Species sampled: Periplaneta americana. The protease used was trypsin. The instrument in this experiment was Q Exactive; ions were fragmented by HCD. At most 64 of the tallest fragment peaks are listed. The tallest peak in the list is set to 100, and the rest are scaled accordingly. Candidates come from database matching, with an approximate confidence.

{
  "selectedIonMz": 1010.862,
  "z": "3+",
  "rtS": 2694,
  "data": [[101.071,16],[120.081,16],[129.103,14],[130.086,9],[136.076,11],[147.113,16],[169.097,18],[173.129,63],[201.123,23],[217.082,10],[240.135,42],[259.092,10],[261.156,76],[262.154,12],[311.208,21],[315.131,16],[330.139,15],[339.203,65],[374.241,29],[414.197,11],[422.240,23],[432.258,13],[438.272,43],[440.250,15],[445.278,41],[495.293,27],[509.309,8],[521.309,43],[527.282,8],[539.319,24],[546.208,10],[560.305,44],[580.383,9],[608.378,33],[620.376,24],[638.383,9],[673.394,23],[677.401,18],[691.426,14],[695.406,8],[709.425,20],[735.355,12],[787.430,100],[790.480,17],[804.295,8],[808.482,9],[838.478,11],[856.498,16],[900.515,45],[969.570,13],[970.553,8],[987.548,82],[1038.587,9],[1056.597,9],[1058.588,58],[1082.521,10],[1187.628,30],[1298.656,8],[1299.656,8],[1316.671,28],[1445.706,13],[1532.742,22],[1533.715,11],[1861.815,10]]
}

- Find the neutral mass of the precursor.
  M = (m/z − 1.00728) × 3 = 3029.564 Da.

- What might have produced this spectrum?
  TVPAAVVGITFLSGGQSEEEASINLDAINK
Assignment confidence: near certain, 99%

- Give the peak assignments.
  y1 147.113, y2 261.156, y3 374.241, y4 445.278, y5 560.305, y6 673.394, y7 787.430, y8 900.515, y9 987.548, y10 1058.588, y11 1187.628, y12 1316.671, y13 1445.706, y14 1532.742, b2 201.123, b5 440.250, b6 539.319, b7 638.383, b8 695.406, y1-H2O 129.103, y1-NH3 130.086, y12-H2O 1298.656, y12-NH3 1299.656, b5-H2O 422.240, b6-H2O 521.309, b7-H2O 620.376, b8-H2O 677.401, b9-H2O 790.480, b11-H2O 1038.587, a2 173.129, PA internal 169.097, SE internal 217.082, PAA internal 240.135, EE internal 259.092, SGGQ internal 330.139, VPAA internal 339.203, NLDA internal 414.197, PAAVV internal 438.272, PAAVVG internal 495.293, imm Q 101.071, imm F 120.081

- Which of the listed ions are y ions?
  y1, y2, y3, y4, y5, y6, y7, y8, y9, y10, y11, y12, y13 and y14.